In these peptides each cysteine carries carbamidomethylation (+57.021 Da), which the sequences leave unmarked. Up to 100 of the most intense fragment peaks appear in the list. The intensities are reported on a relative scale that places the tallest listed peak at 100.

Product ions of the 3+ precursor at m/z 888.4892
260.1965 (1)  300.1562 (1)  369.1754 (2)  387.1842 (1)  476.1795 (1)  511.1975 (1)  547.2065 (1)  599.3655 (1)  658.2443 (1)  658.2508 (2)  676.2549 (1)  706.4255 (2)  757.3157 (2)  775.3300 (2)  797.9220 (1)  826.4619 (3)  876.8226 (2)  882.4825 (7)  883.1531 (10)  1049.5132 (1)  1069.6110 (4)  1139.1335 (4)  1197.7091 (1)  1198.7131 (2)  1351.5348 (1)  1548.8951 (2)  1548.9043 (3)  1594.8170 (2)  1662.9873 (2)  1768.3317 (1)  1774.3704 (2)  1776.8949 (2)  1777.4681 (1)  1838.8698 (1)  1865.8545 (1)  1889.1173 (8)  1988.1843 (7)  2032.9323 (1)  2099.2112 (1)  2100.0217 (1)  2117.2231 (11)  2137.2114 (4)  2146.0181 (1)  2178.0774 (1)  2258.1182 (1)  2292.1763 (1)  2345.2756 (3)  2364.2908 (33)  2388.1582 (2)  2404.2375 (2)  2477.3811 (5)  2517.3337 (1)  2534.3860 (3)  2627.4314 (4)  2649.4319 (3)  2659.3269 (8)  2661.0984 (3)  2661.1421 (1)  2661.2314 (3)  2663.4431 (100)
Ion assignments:
260.1965 → y2
300.1562 → b3
369.1754 → b4-H2O
387.1842 → b4
476.1795 → int. SCEV
599.3655 → y10 2+
658.2508 → b6-H2O
676.2549 → b6
706.4255 → y12 2+
757.3157 → b7-H2O
775.3300 → b7
797.9220 → b14 2+
826.4619 → y21 3+
882.4825 → precursor-H2O 3+
1069.6110 → y9
1139.1335 → y19 2+
1197.7091 → y10
1548.8951 → y13
1594.8170 → b14
1889.1173 → y16
1988.1843 → y17
2099.2112 → y18-H2O
2117.2231 → y18
2178.0774 → b19
2364.2908 → y20
2404.2375 → b21
2477.3811 → y21
2517.3337 → b22
2534.3860 → y22
2663.4431 → precursor
Likeliest peptide: EGISCEVINIHTIKPLDEEIILK [very high]
PTMs: only the fixed ones; Theoretical neutral mass: 2662.4252 Da; Intensity explained: 75%; Bonds covered: 14 of 22; Measured neutral mass: 2662.446 Da; Stretches of unproven order: I8-I10, T12-I13, P15-E19

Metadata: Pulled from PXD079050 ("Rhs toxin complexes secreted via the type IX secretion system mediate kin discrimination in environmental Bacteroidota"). Source species: Chryseobacterium nematophagum. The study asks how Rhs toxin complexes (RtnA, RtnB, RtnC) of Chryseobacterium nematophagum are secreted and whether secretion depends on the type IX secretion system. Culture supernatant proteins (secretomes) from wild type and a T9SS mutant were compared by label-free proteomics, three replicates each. The sample: material: culture supernatant (secreted proteins); time: overnight culture; extract: TCA precipitation. Digestion was done with trypsin. Run on timsTOF HT.